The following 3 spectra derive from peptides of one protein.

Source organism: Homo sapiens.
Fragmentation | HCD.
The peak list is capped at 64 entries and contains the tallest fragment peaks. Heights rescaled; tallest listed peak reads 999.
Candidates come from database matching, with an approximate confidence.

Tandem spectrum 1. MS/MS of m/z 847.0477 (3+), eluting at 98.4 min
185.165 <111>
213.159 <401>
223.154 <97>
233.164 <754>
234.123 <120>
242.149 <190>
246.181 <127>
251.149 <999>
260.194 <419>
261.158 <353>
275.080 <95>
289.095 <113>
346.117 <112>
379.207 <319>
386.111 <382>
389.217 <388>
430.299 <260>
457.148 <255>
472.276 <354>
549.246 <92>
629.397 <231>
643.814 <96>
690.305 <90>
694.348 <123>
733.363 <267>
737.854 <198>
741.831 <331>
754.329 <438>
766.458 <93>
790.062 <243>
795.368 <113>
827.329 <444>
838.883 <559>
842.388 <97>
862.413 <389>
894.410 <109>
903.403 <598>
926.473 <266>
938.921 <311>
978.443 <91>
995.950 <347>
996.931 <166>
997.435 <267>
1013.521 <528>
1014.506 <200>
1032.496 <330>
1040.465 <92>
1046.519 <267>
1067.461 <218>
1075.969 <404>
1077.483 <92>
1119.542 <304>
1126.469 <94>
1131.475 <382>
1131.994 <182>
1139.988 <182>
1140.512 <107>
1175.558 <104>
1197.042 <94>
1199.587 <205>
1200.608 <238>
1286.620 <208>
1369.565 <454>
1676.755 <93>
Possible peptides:
* FLQC(cam)NAESDSTSWSC(cam)HAQAVLK [99%]
Assignments: 233.164 is a2 | 903.403 is y16++ | 838.883 is y15++ | 1013.521 is y9 | 260.194 is y2 | 1075.969 is y19++ | 213.159 is internal-VL | 389.217 is b3 | 1131.475 is b20-H2O++ | 261.158 is b2 | 995.950 is y18++ | 938.921 is y17++ | 926.473 is y8 | 430.299 is y4 | 629.397 is y6 | 1286.620 is y11 | 1199.587 is y10 | 737.854 is y13++ | 242.149 is internal-LQ | 1139.988 is y20++ | 694.348 is y12++ | 795.368 is y14++ | 289.095 is internal-QC(cam) | 346.117 is internal-C(cam)NA | 185.165 is internal-VL-CO | 894.410 is y16-H2O++ | 643.814 is y11++ | 275.080 is internal-C(cam)N | 766.458 is y7 | 1676.755 is y15 | 549.246 is b4

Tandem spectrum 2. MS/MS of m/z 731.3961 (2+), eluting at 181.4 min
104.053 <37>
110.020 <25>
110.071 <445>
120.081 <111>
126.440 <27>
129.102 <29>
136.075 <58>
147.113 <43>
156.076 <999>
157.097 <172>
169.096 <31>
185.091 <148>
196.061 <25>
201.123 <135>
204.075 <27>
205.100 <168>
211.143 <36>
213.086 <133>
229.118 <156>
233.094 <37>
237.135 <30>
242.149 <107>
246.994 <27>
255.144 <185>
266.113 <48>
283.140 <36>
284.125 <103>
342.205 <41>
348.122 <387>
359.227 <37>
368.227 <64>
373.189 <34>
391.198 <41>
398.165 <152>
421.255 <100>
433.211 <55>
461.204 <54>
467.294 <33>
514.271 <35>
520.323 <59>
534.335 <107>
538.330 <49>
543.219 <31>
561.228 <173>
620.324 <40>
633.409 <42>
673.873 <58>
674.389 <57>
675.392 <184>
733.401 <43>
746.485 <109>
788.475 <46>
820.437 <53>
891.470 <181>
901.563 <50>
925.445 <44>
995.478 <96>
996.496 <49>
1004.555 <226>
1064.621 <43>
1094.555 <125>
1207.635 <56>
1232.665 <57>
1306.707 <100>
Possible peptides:
* DPANYILHAVLVH [99%]
Assignments: 156.076 is y1 | 110.071 is imm. H | 255.144 is y2 | 675.392 is y6 | 561.228 is b5 | 398.165 is b4 | 185.091 is a2 | 213.086 is b2 | 1094.555 is b10 | 284.125 is b3 | 421.255 is internal-LHAV | 1306.707 is b12 | 995.478 is b9 | 368.227 is y3 | 673.873 is y12++ | 136.075 is imm. Y | 1232.665 is y11-NH3 | 1207.635 is b11 | 901.563 is y8 | 538.330 is y5 | 266.113 is b3-H2O | 788.475 is y7 | 1064.621 is y9 | 391.198 is internal-NYI | 283.140 is internal-PAN | 467.294 is y4 | 169.096 is internal-PA | 543.219 is b5-H2O | 237.135 is y2-H2O

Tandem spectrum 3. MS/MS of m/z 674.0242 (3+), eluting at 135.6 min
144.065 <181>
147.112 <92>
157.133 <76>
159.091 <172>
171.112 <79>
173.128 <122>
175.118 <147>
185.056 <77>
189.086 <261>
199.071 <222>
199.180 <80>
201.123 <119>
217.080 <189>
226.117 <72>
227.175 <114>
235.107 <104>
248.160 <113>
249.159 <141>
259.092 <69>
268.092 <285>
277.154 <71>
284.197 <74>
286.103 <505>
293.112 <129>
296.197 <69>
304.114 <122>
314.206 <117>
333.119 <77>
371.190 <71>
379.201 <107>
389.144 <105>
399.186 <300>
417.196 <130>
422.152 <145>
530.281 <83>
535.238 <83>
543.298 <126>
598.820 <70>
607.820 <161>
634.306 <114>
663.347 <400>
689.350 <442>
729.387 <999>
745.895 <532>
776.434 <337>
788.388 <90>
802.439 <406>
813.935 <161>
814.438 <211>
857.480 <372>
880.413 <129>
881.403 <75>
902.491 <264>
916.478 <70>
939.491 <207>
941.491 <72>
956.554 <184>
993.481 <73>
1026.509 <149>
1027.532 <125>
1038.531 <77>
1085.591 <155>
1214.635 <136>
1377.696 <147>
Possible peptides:
* DTSLILYEEVKPNLTER [99%]
Assignments: 729.387 is y6 | 745.895 is y12++ | 286.103 is b3-H2O | 689.350 is y11++ | 802.439 is y13++ | 857.480 is y7 | 399.186 is b4-H2O | 902.491 is y15++ | 189.086 is a2 | 199.071 is b2-H2O | 217.080 is b2 | 956.554 is y8 | 607.820 is y10++ | 1085.591 is y9 | 1377.696 is y11 | 175.118 is y1 | 422.152 is internal-YEE | 249.159 is internal-LY-CO | 1214.635 is y10 | 417.196 is b4 | 293.112 is internal-YE | 543.298 is y9++ | 304.114 is b3 | 173.128 is internal-SL-CO | 201.123 is internal-SL | 314.206 is internal-SLI | 227.175 is internal-LI | 530.281 is b5 | 535.238 is internal-LYEE | 199.180 is internal-LI-CO | 277.154 is internal-LY | 598.820 is y10-H2O++ | 259.092 is internal-EE | 296.197 is internal-SLI-H2O

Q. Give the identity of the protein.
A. Ubiquitin carboxyl-terminal hydrolase 7 (USP7, Q93009).

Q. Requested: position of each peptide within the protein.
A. FLQCNAESDSTSWSCHAQAVLK (118-139), DPANYILHAVLVH (444-456), DTSLILYEEVKPNLTER (729-745).

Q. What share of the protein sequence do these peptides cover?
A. 5% of the protein: 52 of 1102 residues.